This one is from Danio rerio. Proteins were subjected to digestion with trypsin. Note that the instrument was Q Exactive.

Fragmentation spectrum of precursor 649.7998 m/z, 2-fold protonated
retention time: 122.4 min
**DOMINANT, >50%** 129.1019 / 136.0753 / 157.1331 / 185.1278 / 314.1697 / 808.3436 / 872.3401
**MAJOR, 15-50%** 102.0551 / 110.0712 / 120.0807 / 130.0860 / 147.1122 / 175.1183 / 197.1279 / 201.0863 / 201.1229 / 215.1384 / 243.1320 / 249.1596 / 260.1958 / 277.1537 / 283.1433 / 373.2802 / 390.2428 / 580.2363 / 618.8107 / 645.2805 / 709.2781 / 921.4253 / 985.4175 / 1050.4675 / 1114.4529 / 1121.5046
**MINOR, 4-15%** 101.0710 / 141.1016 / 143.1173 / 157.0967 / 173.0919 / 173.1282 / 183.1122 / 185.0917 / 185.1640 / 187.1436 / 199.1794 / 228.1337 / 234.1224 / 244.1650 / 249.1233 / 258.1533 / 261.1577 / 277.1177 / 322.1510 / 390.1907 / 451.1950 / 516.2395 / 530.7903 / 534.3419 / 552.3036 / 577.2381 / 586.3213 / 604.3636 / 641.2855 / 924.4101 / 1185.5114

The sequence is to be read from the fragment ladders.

Converting the precursor at m/z 649.7998 (2+) to neutral mass gives 1297.585 Da.

Series: y; read from: C-terminus; start: water plus a proton (19.018):
y1 175.1183: +156.1005 = R
y2 322.1510: +147.0327 = M(+15.99)
y3 451.1950: +129.0440 = E
y4 580.2363: +129.0413 = E
y5 709.2781: +129.0418 = E
y6 872.3401: +163.0620 = Y
y7 985.4175: +113.0774 = L/I
y8 1114.4529: +129.0354 = E
Beyond the last y ion, up to the whole peptide (MH+): 184.14 = possibly A + L/I (order not shown)

b series, N-terminal residue first, counted from a proton (1.007):
b2 185.1278: +184.1205 = possibly A + L/I (order not shown)
b3 314.1697: +129.0419 = E

From these steps alone: {184.1205}ELYEEEM[+15.9949]R. Leu and Ile weigh the same, so both are written L.

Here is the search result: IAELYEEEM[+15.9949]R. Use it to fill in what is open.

- IA: calculated 184.121, observed 184.1205
Its calculated mass is 1297.586 Da, and the precursor gives 1297.585.

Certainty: 99%
Fragment annotation: 102.0551: immonium E; 136.0753: immonium Y; 157.1331: a2; 175.1183: y1; 185.1278: b2; 258.1533: y2-CH4SO; 314.1697: b3; 322.1510: y2; 451.1950: y3; 516.2395: y4-CH4SO; 580.2363: y4; 641.2855: prec-NH3(2+); 645.2805: y5-CH4SO; 709.2781: y5; 808.3436: y6-CH4SO; 872.3401: y6; 921.4253: y7-CH4SO; 985.4175: y7; 1050.4675: y8-CH4SO; 1114.4529: y8; 1121.5046: y9-CH4SO; 1185.5114: y9